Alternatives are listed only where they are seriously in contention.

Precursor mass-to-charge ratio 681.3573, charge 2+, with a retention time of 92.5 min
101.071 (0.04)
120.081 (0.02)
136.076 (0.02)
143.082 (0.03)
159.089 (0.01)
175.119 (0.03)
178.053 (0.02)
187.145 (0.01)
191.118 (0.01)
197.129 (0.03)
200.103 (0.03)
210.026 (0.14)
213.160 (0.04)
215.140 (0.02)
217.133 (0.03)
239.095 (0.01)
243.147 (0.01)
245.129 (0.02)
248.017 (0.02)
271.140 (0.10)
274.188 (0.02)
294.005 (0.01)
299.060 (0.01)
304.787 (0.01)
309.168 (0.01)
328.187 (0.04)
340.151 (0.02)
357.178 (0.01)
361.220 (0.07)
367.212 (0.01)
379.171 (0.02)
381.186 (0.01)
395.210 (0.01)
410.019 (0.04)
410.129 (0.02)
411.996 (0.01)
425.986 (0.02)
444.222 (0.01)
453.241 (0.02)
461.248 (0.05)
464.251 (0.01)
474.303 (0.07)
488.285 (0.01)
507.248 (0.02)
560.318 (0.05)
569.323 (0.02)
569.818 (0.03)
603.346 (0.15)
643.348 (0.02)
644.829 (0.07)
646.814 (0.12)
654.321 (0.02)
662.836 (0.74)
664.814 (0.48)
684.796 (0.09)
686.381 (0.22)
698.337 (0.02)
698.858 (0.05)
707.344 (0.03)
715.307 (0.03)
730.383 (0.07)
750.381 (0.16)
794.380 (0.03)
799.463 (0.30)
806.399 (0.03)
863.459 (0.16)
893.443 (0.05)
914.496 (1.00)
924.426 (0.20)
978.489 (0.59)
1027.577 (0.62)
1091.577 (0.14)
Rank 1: AAQIDLM[+15.9949]ELSVR
Conf.: high
Competing matches: none found
PTMs: oxidation on M7
Calculated monoisotopic mass: 1360.7021 Da
Explained intensity: 56%
Bond coverage: 10 of 11
Observed mass: 1360.700 Da
Residues the ladder does not order: none
Identified fragments:
- 101.071: imm(Q)
- 143.082: b2
- 175.119: y1
- 243.147: a3
- 271.140: b3
- 274.188: y2
- 357.178: internal-QID
- 361.220: y3
- 474.303: y4
- 603.346: y5
- 686.381: y6-CH4SO
- 750.381: y6
- 799.463: y7-CH4SO
- 863.459: y7
- 914.496: y8-CH4SO
- 978.489: y8
- 1027.577: y9-CH4SO
- 1091.577: y9

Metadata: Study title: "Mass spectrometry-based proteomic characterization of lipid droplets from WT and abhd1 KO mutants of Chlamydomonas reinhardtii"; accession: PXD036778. Source organism: Chlamydomonas reinhardtii. Sample details: material: isolated lipid droplets; treatment: nitrogen starvation; genotype: abhd1-2 knockout. Proteolysis: trypsin. For these measurements the instrument was Q Exactive HF.